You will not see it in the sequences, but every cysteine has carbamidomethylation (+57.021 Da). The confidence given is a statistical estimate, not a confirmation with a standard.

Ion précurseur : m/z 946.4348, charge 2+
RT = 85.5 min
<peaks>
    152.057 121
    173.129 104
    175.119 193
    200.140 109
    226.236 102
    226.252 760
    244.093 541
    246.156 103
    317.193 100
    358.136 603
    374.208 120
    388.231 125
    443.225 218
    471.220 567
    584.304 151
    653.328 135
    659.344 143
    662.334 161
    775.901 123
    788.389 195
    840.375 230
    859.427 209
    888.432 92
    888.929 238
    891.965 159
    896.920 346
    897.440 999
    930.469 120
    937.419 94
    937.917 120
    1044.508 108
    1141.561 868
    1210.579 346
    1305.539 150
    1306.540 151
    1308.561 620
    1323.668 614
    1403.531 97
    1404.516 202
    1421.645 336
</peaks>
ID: NENIIS[Phospho]PNAAEEAAAAAR
Reliability: 99%
Molecular formula: C74H123N24O32P
Calculated monoisotopic mass: 1890.8473 Da
Mass error: +4.1 ppm
Bond coverage: 14 of 17
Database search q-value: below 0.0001
Observed mass: 1890.855 Da
Stretches of unproven order: N1-E2, E12-A14
Labelled peaks:
<peaks>
    152.057 121 [n/a]
    173.129 104 [n/a]
    175.119 193 [y1]
    200.140 109 [n/a]
    226.236 102 [n/a]
    226.252 760 [n/a]
    244.093 541 [b2]
    246.156 103 [y2]
    317.193 100 [y3]
    358.136 603 [b3]
    374.208 120 [n/a]
    388.231 125 [y4]
    443.225 218 [a4]
    471.220 567 [b4]
    584.304 151 [b5]
    653.328 135 [b6-H3PO4]
    659.344 143 [y7]
    662.334 161 [y14-H3PO4++]
    775.901 123 [y16-H3PO4++]
    788.389 195 [y8]
    840.375 230 [n/a]
    859.427 209 [y9]
    888.432 92 [n/a]
    888.929 238 [n/a]
    891.965 159 [n/a]
    896.920 346 [n/a]
    897.440 999 [p-H3PO4++]
    930.469 120 [y10]
    937.419 94 [p-H2O++]
    937.917 120 [p-NH3++]
    1044.508 108 [y11]
    1141.561 868 [y12]
    1210.579 346 [y13-H3PO4]
    1305.539 150 [n/a]
    1306.540 151 [n/a]
    1308.561 620 [y13]
    1323.668 614 [y14-H3PO4]
    1403.531 97 [n/a]
    1404.516 202 [n/a]
    1421.645 336 [y14]
</peaks>

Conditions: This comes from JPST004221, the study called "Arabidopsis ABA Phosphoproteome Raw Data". Sample: Arabidopsis thaliana. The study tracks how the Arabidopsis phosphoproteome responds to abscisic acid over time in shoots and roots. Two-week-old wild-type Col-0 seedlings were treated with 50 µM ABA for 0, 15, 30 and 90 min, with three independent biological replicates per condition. Recorded for this sample: strain: Col-0; genotype: wild type; material: root; treatment: abscisic acid (ABA); dose: 50 µM; time: 0 min; extract: phosphopeptide enrichment (HAMMOC). The peptides result from digestion with trypsin. Mass spectrometer: Q Exactive. Fragmentation method: HCD.